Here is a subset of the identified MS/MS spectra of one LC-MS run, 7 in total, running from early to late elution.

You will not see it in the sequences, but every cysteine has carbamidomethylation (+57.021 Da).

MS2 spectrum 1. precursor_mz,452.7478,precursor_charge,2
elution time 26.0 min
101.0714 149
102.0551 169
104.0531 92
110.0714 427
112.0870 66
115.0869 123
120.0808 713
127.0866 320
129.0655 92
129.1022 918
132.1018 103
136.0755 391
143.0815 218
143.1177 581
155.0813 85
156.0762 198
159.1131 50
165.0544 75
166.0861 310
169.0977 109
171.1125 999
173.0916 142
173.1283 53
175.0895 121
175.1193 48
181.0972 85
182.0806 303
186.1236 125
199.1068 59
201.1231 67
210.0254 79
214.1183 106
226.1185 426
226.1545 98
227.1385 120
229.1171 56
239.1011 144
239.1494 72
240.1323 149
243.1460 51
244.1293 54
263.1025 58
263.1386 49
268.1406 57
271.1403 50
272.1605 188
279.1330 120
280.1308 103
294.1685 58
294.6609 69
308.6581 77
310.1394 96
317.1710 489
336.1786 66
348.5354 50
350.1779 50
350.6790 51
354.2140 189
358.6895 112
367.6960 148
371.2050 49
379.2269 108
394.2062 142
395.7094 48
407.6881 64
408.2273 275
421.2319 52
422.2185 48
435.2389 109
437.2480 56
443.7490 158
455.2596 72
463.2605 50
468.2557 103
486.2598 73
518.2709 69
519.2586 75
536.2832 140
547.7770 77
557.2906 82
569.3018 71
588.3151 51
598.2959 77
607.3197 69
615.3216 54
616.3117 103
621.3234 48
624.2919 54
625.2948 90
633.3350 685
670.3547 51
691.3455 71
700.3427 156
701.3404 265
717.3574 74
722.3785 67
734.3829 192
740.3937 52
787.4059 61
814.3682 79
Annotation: 166.0861: y1 +F; 280.1308: y2 +N; 408.2273: y3 +K; 536.2832: y4 +Q; 633.3350: y5 +P; 317.1710: y5++; 734.3829: y6 +T; 367.6960: y6++; 171.1125: b2 +VA; 272.1605: b3 +T; 263.1025: y2-NH3; 518.2709: y4-H2O; 519.2586: y4-NH3; 616.3117: y5-NH3; 308.6581: y5-NH3++; 717.3574: y6-NH3; 358.6895: y6-H2O++; 787.4059: y7-H2O; 394.2062: y7-H2O++; 722.3785: b7-NH3; 143.1177: a2; 354.2140: internal PQK; 371.2050: internal QKN; 455.2596: internal TPQK; 468.2557: internal PQKN; 101.0714: immonium Q; 120.0808: immonium F
Putative IDs:
1) VATPQKNF (confidence 0.99)
Protein: Histidine--tRNA ligase, mitochondrial (HARS2, P49590) | Order not fixed by the main ion series: V1-A2

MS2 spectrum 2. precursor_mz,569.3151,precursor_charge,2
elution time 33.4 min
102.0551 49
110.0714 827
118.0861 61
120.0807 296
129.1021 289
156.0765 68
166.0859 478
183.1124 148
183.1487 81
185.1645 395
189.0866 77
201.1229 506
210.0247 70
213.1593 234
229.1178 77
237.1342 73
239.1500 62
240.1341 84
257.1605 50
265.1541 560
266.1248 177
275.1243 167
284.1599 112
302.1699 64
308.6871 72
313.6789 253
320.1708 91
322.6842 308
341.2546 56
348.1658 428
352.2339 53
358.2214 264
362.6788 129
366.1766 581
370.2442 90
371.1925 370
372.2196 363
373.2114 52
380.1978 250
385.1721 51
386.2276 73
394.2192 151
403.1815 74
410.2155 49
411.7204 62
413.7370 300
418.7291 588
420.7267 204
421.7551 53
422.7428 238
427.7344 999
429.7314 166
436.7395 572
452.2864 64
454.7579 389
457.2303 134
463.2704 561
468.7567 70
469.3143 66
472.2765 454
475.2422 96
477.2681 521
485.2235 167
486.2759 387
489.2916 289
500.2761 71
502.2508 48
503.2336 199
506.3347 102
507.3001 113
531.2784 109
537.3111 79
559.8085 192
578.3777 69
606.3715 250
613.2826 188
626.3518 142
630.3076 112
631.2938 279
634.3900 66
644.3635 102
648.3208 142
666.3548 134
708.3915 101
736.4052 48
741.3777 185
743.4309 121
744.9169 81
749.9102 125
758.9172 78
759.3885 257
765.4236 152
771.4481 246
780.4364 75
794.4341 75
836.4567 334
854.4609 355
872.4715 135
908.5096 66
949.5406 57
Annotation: 537.3111: y4; 666.3548: y5 +E; 765.4236: y6 +V; 836.4567: y7 +A; 418.7291: y7++; 949.5406: y8 +L; 189.0866: b2 +TS; 302.1699: b3 +L; 373.2114: b4 +A; 472.2765: b5 +V; 410.2155: y7-NH3++; 284.1599: b3-H2O; 102.0551: immonium E
Putative IDs:
1) TSLAVEARKY (confidence 0.90)
Protein: Protein bassoon (BSN, Q9UPA5) | Order not fixed by the main ion series: T1-S2, A7-Y10

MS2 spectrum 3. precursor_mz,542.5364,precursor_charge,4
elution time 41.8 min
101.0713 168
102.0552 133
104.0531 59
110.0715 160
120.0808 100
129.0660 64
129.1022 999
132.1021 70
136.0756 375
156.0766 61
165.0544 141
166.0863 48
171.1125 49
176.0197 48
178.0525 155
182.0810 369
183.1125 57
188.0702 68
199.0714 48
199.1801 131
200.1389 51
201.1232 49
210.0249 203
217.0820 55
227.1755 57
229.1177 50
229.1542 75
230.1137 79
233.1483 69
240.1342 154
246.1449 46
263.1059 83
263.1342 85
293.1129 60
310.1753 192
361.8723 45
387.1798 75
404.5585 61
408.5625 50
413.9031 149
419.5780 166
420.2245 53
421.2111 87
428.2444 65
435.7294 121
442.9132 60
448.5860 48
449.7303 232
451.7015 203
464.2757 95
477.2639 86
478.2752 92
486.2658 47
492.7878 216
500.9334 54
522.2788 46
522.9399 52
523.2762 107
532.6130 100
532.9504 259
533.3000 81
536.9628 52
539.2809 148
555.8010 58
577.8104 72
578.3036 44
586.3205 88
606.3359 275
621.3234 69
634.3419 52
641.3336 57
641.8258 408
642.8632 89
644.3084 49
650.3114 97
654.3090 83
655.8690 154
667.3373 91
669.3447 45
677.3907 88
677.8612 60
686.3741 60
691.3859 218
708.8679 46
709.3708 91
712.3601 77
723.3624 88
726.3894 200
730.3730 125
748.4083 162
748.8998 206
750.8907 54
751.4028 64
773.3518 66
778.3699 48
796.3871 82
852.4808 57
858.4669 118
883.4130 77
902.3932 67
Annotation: 182.0810: y1 +Y; 310.1753: y2 +K; 539.2809: y4 +TQ; 667.3373: y5 +Q; 796.3871: y6 +E; 883.4130: y7 +S; 200.1389: b2 +KA; 586.3205: b10++; 642.8632: b11++ +L; 686.3741: b12++ +S; 750.8907: b13++ +E; 500.9334: b13+++; 420.2245: y3-H2O; 421.2111: y3-NH3; 650.3114: y5-NH3; 778.3699: y6-H2O; 183.1125: b2-NH3; 577.8104: b10-NH3++; 634.3419: b11-NH3++; 677.8612: b12-NH3++; 101.0713: immonium Q; 102.0552: immonium E; 136.0756: immonium Y
Putative IDs:
1) KATEKELKDQLSEQTQKY (confidence 0.90)
Protein: Uveal autoantigen with coiled-coil domains and ankyrin repeats (UACA, Q9BZF9) | Order not fixed by the main ion series: K1-A2, T3-Q10, T15-Q16

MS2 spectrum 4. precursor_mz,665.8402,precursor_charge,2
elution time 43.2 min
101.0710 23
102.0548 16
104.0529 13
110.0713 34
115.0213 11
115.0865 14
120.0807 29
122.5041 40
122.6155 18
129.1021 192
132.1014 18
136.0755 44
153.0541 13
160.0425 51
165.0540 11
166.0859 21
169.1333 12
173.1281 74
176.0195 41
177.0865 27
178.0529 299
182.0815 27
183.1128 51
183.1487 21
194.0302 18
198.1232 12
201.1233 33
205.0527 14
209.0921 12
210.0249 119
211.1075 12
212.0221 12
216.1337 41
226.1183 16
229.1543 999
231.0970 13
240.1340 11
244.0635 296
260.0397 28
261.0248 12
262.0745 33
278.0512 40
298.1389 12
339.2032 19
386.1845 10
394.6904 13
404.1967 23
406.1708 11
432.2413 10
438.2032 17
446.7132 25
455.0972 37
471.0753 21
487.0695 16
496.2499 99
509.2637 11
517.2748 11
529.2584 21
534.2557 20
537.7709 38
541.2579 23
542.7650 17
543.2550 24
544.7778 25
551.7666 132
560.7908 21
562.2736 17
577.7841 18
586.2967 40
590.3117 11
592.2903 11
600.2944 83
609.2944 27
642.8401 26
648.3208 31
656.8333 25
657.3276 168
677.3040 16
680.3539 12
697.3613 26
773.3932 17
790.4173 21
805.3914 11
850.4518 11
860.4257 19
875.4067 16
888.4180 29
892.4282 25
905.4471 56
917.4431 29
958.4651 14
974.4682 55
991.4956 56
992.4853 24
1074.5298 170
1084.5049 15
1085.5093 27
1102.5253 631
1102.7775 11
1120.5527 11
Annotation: 132.1014: y1 +L; 229.1543: y2 +P; 790.4173: y7; 905.4471: y8 +D; 517.2748: y9++ +K; 560.7908: y10++ +S; 211.1075: b2 +(pyro)-QV; 298.1389: b3 +S; 541.2579: b5 +KD; 697.3613: b6 +R; 860.4257: b7 +Y; 917.4431: b8 +G; 974.4682: b9 +G; 1102.5253: b10 +Q; 551.7666: b10++; 600.2944: b11++ +P; 339.2032: y3-H2O; 773.3932: y7-NH3; 888.4180: y8-NH3; 1085.5093: b10-NH3; 542.7650: b10-H2O++; 543.2550: b10-NH3++; 183.1128: a2; 1074.5298: a10; 656.8333: parent-H2O++; 657.3276: parent-NH3++; 198.1232: internal QP-CO; 216.1337: internal SK; 226.1183: internal QP; 406.1708: internal YGGQ; 101.0710: immonium Q; 136.0755: immonium Y
Putative IDs:
1) (pyro)-QVSKDRYGGQPL (confidence 0.99)
Protein: Heterogeneous nuclear ribonucleoprotein U-like protein 2 (HNRNPUL2, Q1KMD3) | Order not fixed by the main ion series: Q1-V2

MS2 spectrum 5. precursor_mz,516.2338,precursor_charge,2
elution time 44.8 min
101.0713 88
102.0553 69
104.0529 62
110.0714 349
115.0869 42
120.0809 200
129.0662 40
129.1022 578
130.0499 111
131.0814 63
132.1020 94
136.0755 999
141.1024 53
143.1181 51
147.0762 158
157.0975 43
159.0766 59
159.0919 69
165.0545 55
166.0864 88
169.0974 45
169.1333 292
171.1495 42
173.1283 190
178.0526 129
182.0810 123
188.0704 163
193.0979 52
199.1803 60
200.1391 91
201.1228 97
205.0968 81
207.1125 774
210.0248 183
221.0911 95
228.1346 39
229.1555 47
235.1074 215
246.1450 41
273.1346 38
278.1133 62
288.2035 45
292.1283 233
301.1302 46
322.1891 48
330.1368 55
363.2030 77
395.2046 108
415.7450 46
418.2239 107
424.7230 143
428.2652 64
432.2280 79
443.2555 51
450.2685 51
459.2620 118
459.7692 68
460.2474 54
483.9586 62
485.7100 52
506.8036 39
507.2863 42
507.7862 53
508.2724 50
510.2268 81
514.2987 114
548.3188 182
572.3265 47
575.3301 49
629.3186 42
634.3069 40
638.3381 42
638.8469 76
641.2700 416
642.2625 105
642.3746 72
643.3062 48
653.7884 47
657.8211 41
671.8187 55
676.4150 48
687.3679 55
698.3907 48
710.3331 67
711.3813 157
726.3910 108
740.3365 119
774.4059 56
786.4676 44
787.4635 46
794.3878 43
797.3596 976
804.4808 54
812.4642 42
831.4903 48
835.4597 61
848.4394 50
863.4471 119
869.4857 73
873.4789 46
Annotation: 182.0810: y1 +Y; 395.2046: y3 +RG; 510.2268: y4 +D; 641.2700: y5 +M; 740.3365: y6 +V; 797.3596: y7 +G; 235.1074: b2 +AY; 292.1283: b3 +G; 221.0911: y2-H2O; 207.1125: a2; 104.0529: immonium M; 136.0755: immonium Y
Putative IDs:
1) AYGVMDRGY (confidence 0.99)
Protein: Proteasome subunit beta type-5 (PSMB5, P28074) | Order not fixed by the main ion series: A1-Y2, R7-G8

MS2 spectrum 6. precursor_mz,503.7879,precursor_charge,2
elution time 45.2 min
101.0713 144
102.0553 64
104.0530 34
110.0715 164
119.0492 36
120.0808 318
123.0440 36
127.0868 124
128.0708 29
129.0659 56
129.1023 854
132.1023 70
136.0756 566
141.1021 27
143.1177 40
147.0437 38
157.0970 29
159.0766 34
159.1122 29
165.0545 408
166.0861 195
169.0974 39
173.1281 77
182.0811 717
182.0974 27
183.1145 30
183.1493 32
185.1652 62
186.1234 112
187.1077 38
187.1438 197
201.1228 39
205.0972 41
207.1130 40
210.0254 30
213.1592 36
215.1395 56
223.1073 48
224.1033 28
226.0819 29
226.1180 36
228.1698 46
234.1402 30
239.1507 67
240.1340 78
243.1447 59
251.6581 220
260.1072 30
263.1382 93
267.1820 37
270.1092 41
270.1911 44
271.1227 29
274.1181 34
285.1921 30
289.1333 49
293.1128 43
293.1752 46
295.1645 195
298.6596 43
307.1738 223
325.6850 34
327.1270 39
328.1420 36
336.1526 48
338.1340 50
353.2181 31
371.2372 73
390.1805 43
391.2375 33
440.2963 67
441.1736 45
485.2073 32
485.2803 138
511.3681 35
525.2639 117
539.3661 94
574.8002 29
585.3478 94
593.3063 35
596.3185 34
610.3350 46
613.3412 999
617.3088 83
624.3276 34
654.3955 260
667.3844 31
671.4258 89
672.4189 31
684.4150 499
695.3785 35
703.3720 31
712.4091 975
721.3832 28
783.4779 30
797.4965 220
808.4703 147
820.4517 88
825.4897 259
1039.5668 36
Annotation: 182.0811: y1 +Y; 295.1645: y2 +I; 270.1911: b2 +RI; 371.2372: b3 +T; 485.2803: b4 +N; 243.1447: b4++; 613.3412: b5 +Q; 307.1738: b5++; 712.4091: b6 +V; 825.4897: b7 +I; 234.1402: b4-H2O++; 596.3185: b5-NH3; 298.6596: b5-NH3++; 695.3785: b6-NH3; 808.4703: b7-NH3; 585.3478: a5; 684.4150: a6; 797.4965: a7; 101.0713: immonium Q; 136.0756: immonium Y
Putative IDs:
1) RITNQVIY (confidence 0.99)
Protein: Cytoplasmic dynein 1 heavy chain 1 (DYNC1H1, Q14204) | Order not fixed by the main ion series: R1-I2

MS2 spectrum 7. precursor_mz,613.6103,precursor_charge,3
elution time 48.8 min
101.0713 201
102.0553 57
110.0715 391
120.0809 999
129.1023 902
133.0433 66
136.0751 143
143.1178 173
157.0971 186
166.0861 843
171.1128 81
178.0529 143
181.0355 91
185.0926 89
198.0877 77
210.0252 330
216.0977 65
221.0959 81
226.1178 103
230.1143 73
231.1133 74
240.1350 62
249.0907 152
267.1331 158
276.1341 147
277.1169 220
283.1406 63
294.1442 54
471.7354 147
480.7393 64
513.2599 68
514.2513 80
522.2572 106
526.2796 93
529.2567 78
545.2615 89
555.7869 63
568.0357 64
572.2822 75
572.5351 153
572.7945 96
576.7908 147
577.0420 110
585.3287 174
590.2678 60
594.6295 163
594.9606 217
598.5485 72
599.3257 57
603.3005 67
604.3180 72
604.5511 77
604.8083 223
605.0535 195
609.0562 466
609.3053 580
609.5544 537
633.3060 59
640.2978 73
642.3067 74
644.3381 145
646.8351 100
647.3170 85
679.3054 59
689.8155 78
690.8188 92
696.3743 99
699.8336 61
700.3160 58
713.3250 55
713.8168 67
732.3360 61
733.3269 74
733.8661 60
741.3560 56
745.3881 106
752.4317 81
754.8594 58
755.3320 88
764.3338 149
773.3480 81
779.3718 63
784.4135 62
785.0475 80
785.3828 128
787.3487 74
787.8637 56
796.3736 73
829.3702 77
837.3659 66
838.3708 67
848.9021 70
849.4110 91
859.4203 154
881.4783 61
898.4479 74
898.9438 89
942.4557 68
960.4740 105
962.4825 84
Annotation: 166.0861: y1 +F; 294.1442: y2 +Q; 733.3269: y6; 249.0907: b2 +M(ox)T; 764.3338: b6; 679.3054: b11++; 773.3480: b13++ +ST; 837.3659: b14++ +Q; 276.1341: y2-H2O; 277.1169: y2-NH3; 829.3702: y7-NH3; 787.3487: y13-NH3++; 185.0926: b2-CH4SO; 713.8168: b12-H2O++; 221.0959: a2; 101.0713: immonium Q; 110.0715: immonium H; 120.0809: immonium F; 133.0433: immonium C(cam)
Putative IDs:
1) M(ox)TNCIKNDLNHSTQF (confidence 0.90)
Protein: AP-1 complex subunit gamma-1 (AP1G1, O43747) | Order not fixed by the main ion series: M1-T2, N3-K6, N7-L9, N10-H11, S12-T13

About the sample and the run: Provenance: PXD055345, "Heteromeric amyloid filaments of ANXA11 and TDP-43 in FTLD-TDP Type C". The specimen is from Homo sapiens. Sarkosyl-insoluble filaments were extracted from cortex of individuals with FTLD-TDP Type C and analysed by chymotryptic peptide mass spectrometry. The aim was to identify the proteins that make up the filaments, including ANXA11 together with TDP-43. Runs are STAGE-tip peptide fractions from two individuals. Conditions of this sample: material: prefrontal cortex, sarkosyl-insoluble filament extract; clinical group: FTLD-TDP type C; extract: sarkosyl-insoluble, chymotrypsin digest; fraction: 2. Protease for the digest: chymotrypsin. Mass spectrometer Q Exactive Plus, fragmentation HCD.